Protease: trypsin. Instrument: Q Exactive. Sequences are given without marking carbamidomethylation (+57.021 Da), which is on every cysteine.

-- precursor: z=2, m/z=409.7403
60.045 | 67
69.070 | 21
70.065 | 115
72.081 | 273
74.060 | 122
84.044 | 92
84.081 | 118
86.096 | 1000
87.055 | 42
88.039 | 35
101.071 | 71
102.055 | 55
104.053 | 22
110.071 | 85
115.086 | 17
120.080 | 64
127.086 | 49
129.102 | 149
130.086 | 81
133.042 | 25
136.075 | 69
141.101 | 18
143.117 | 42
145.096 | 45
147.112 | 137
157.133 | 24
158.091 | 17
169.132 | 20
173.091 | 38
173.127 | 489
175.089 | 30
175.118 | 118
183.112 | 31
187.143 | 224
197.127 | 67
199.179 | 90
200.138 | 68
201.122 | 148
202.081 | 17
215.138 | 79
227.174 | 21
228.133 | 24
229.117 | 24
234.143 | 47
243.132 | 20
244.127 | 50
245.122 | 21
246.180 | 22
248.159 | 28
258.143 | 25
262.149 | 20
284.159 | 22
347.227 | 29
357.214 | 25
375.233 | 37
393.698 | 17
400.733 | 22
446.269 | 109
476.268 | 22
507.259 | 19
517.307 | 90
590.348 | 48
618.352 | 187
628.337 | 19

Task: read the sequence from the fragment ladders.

The precursor m/z of 409.7403 at charge 2+ translates to a neutral mass of 817.466 Da.

y series | from C-terminus | start H2O + H+ (19.018):
y1 175.118: +156.100 = R
y2 262.149: +87.031 = S
y3 375.233: +113.084 = L/I
y4 446.269: +71.036 = A
y5 517.307: +71.038 = A
y6 618.352: +101.045 = T
The last y ion falls 200.12 short of MH+, which corresponds to possibly L/I + S, or T + V

Partial sequence: <200.12>TAALSR. Mass does not tell L from I, so L stands for either.

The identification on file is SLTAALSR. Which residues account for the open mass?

200.12: SL, 200.116 by calculation
Whole peptide: calculated 817.466 Da, measured 817.466.

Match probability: 99%
Peak labels:
ion	m/z
y1	175.118
y2	262.149
y3	375.233
y4	446.269
y5	517.307
y6	618.352
b2	201.122
y1-NH3	158.091
y2-NH3	245.122
y7-H2O 2+	357.214
b2-H2O	183.112
b3-H2O	284.159
a1	60.045
a2	173.127
precursor-H2O 2+	400.733
internal-TA-CO	145.096
internal-TA	173.091
internal-LT-CO	187.143
internal-LT-H2O	197.127
internal-LT	215.138
internal-TAA	244.127
immonium T	74.060
immonium L/I	86.096